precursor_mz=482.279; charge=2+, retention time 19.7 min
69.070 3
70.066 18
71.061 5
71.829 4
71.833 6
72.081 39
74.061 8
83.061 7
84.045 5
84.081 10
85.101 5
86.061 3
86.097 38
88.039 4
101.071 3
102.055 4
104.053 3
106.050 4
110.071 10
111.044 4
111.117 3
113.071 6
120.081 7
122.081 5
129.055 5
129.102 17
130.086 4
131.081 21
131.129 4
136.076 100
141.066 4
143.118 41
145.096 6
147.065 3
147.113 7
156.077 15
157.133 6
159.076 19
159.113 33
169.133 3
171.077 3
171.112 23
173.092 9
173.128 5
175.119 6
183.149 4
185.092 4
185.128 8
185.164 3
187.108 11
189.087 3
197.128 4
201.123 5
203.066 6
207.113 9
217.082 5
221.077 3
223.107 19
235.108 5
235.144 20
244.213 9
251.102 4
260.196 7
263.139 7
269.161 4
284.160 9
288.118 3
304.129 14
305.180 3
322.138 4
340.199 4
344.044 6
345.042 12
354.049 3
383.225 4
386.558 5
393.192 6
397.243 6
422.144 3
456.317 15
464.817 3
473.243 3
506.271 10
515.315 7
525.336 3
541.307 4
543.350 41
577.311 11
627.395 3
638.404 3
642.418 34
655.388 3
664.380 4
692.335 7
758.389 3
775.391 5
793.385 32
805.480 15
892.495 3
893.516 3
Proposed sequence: ASYVSPVLK
Posterior probability: 99%
Modifications: none
Chemical formula: C45H74N10O13
Calculated mass: 962.5437 Da
Explained intensity: 44%
Backbone bonds with an ion: 6 of 8
From protein: Proprotein convertase subtilisin/kexin type 7 (PCSK7, Q16549)
Residues: 486-494
Taxon: Homo sapiens
Precursor neutral mass: 962.543 Da
Residues the ladder does not order: A1-S2, P6-V7
Fragment assignments:
Imm-P	70.07
Imm-V	72.08
Imm-K-NH3	84.08
Imm-L/I	86.10
y1-H2O	129.10
y1-NH3	130.09
a2	131.08
Imm-Y	136.08
b2-H2O	141.07
y1	147.11
b2	159.08
y2	260.20
VSP internal	284.16
b3-H2O	304.13
b3	322.14
VSPV internal	383.23
SPVL internal	397.24
y4	456.32
y5-H2O	525.34
y5	543.35
y6	642.42
y7	805.48

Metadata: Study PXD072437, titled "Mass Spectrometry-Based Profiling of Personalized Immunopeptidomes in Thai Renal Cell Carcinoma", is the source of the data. Source species: Homo sapiens. Immunopeptidomes of renal cell carcinoma tumours from 13 patients were profiled to find tumour-specific HLA class I ligands and neoantigens. Patient exome sequencing gave personalised protein databases. Peptides were identified by database search and de novo sequencing, and each tumour's peptides were fractionated and run as a fraction series. The sample: material: kidney tumour tissue; clinical group: renal cell carcinoma; extract: HLA class I immunopeptides (W6/32 immunoprecipitation); fraction: 1. Protease: none. Mass spectrometer: Q Exactive HF.